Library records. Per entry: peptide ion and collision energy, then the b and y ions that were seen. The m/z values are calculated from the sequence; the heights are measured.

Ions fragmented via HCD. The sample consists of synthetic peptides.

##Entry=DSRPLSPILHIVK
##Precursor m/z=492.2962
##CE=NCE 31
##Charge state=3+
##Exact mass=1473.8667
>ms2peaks
1. 147.113=1.000 <y1>
2. 203.066=0.021 <b2>
3. 246.181=0.181 <y2>
4. 328.672=0.154 <b6 2+>
5. 377.198=0.182 <b7 2+>
6. 410.276=0.382 <y7 2+>
7. 433.740=0.087 <b8 2+>
8. 453.792=0.149 <y8 2+>
9. 490.282=0.044 <b9 2+>
10. 496.324=0.187 <y4>
11. 558.812=0.169 <b10 2+>
12. 569.304=0.604 <b5>
13. 609.408=0.428 <y5>
14. 615.354=0.202 <b11 2+>
15. 656.336=0.618 <b6>
16. 664.888=0.041 <b12 2+>
17. 680.427=0.057 <y12 2+>
18. 722.492=0.141 <y6>
19. 819.545=0.148 <y7>
20. 866.473=0.195 <b8>
21. 906.577=0.060 <y8>
//

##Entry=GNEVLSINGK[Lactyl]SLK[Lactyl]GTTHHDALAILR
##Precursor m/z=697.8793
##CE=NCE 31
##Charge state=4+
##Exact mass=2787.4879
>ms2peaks
1. 172.072=0.733 <b2>
2. 175.119=0.327 <y1>
3. 288.203=0.102 <y2>
4. 293.208=0.024 <y5 2+>
5. 301.114=1.000 <b3>
6. 400.183=0.268 <b4>
7. 401.287=0.007 <y3>
8. 454.769=0.036 <y8 2+>
9. 472.324=0.053 <y4>
10. 502.279=0.035 <y13 3+>
11. 513.267=0.020 <b5>
12. 523.299=0.215 <y9 2+>
13. 548.293=0.082 <b15 3+>
14. 573.823=0.011 <y10 2+>
15. 585.408=0.069 <y5>
16. 586.301=0.071 <b11 2+>
17. 600.299=0.041 <b6>
18. 635.690=0.022 <y16 3+>
19. 652.857=0.498 <y12 2+>
20. 654.697=0.037 <y17 3+>
21. 656.445=0.031 <y6>
22. 692.711=0.011 <y18 3+>
23. 713.383=0.024 <b7>
24. 735.370=0.023 <b20 3+>
25. 752.915=0.270 <y13 2+>
26. 771.412=0.109 <b14 2+>
27. 771.472=0.089 <y7>
28. 797.111=0.013 <y21 3+>
29. 809.457=0.221 <y14 2+>
30. 852.973=0.839 <y15 2+>
31. 908.531=0.171 <y8>
32. 953.031=0.064 <y16 2+>
33. 981.542=0.191 <y17 2+>
34. 1009.519=0.007 <b18 2+>
35. 1038.563=0.018 <y18 2+>
36. 1045.590=0.049 <y9>
37. 1146.638=0.046 <y10>
38. 1304.707=0.144 <y12>
39. 1504.823=0.010 <y13>
40. 1704.939=0.006 <y15>
//

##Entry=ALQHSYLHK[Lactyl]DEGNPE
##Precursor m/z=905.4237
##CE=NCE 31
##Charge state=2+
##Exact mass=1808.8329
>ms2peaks
1. 148.060=0.032 <y1>
2. 185.128=0.072 <b2>
3. 245.113=1.000 <y2>
4. 313.187=0.049 <b3>
5. 359.156=0.062 <y3>
6. 450.246=0.050 <b4>
7. 499.215=0.002 <y8 2+>
8. 537.278=0.026 <b5>
9. 545.220=0.002 <y5>
10. 575.804=0.054 <b9 2+>
11. 633.317=0.107 <b10 2+>
12. 697.839=0.023 <b11 2+>
13. 700.341=0.053 <b6>
14. 726.349=0.047 <b12 2+>
15. 749.334=0.021 <y12 2+>
16. 783.371=0.316 <b13 2+>
17. 813.363=0.003 <y13 2+>
18. 813.425=0.097 <b7>
19. 831.897=0.019 <b14 2+>
20. 950.484=0.076 <b8>
21. 997.422=0.036 <y8>
22. 1110.506=0.012 <y9>
23. 1150.600=0.017 <b9>
24. 1265.627=0.045 <b10>
25. 1360.602=0.025 <y11>
26. 1394.670=0.026 <b11>
27. 1451.691=0.002 <b12>
28. 1497.661=0.013 <y12>
29. 1565.734=0.113 <b13>
//

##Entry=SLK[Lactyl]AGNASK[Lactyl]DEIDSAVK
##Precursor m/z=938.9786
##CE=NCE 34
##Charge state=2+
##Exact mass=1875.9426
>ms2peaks
1. 147.113=0.208 <y1>
2. 201.123=0.158 <b2>
3. 246.181=0.168 <y2>
4. 317.218=0.103 <y3>
5. 401.239=1.000 <b3>
6. 404.250=0.370 <y4>
7. 472.277=0.132 <b4>
8. 519.277=0.369 <y5>
9. 529.298=0.049 <b5>
10. 632.361=0.199 <y6>
11. 643.341=0.037 <b6>
12. 714.378=0.138 <b7>
13. 761.404=0.220 <y7>
14. 838.921=0.054 <y15 2+>
15. 876.431=0.386 <y8>
16. 895.463=0.651 <y16 2+>
17. 1076.547=0.278 <y9>
18. 1163.579=0.691 <y10>
19. 1234.616=0.394 <y11>
20. 1348.659=0.210 <y12>
21. 1405.681=0.879 <y13>
22. 1476.718=0.848 <y14>
23. 1676.834=0.035 <y15>
//

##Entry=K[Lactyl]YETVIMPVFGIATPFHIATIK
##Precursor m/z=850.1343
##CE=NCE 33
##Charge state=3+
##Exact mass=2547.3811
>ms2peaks
1. 147.113=0.139 <y1>
2. 260.197=0.072 <y2>
3. 341.716=0.022 <y6 2+>
4. 361.245=0.064 <y3>
5. 364.187=0.553 <b2>
6. 403.718=0.030 <b6 2+>
7. 415.250=0.062 <y7 2+>
8. 432.282=0.180 <y4>
9. 463.777=0.153 <y8 2+>
10. 469.239=0.039 <b7 2+>
11. 493.229=0.588 <b3>
12. 514.300=0.204 <y9 2+>
13. 517.765=0.081 <b8 2+>
14. 545.366=0.199 <y5>
15. 549.819=0.031 <y10 2+>
16. 567.299=0.065 <b9 2+>
17. 594.277=0.166 <b4>
18. 606.361=0.034 <y11 2+>
19. 682.425=0.238 <y6>
20. 693.345=0.199 <b5>
21. 708.406=0.147 <y13 2+>
22. 806.466=0.299 <y15 2+>
23. 829.493=0.058 <y7>
24. 871.987=0.145 <y16 2+>
25. 926.546=1.000 <y8>
26. 937.470=0.314 <b7>
27. 1027.594=0.548 <y9>
28. 1028.587=0.184 <y19 2+>
29. 1098.631=0.928 <y10>
30. 1133.591=0.080 <b9>
31. 1211.715=0.190 <y11>
32. 1268.736=0.761 <y12>
33. 1337.681=0.040 <b11>
34. 1415.805=0.551 <y13>
35. 1514.873=0.112 <y14>
36. 1611.926=0.680 <y15>
37. 1742.966=0.138 <y16>
38. 1856.050=0.024 <y17>
//

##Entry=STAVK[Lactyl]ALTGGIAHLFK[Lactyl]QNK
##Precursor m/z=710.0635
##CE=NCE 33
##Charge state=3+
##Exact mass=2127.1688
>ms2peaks
1. 147.113=0.262 <y1>
2. 189.087=0.319 <b2>
3. 260.124=0.645 <b3>
4. 261.156=0.418 <y2>
5. 359.193=0.229 <b4>
6. 389.214=0.217 <y3>
7. 493.775=0.140 <y7 2+>
8. 529.293=0.072 <y8 2+>
9. 589.330=0.258 <y4>
10. 642.857=0.263 <y11 2+>
11. 693.380=0.662 <y12 2+>
12. 736.399=0.449 <y5>
13. 749.922=0.686 <y13 2+>
14. 785.441=1.000 <y14 2+>
15. 849.483=0.392 <y6>
16. 885.499=0.635 <y15 2+>
17. 970.552=0.122 <y17 2+>
18. 986.542=0.353 <y7>
19. 1057.579=0.619 <y8>
20. 1227.684=0.196 <y10>
21. 1284.706=0.509 <y11>
22. 1385.754=0.374 <y12>
23. 1498.838=0.138 <y13>
//

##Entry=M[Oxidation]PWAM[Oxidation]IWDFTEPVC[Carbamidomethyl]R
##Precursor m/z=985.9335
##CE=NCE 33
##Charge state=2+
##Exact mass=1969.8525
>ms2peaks
1. 175.119=0.976 <y1>
2. 245.095=0.457 <b2>
3. 431.175=1.000 <b3>
4. 502.212=0.765 <b4>
5. 649.247=0.262 <b5>
6. 1209.536=0.095 <y9>
//

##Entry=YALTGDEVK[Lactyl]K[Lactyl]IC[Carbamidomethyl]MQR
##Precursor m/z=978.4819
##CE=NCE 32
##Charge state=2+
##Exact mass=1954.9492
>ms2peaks
1. 175.119=0.521 <y1>
2. 235.108=1.000 <b2>
3. 303.178=0.401 <y2>
4. 348.192=0.133 <b3>
5. 434.218=0.237 <y3>
6. 449.239=0.090 <b4>
7. 525.261=0.017 <b9 2+>
8. 594.249=0.022 <y4>
9. 621.288=0.141 <b6>
10. 725.855=0.064 <y10 2+>
11. 750.330=0.058 <b7>
12. 761.877=0.007 <b12 2+>
13. 849.399=0.078 <b8>
14. 896.950=0.011 <y14 2+>
15. 1049.515=0.048 <b9>
16. 1249.631=0.051 <b10>
17. 1507.724=0.250 <y11>
//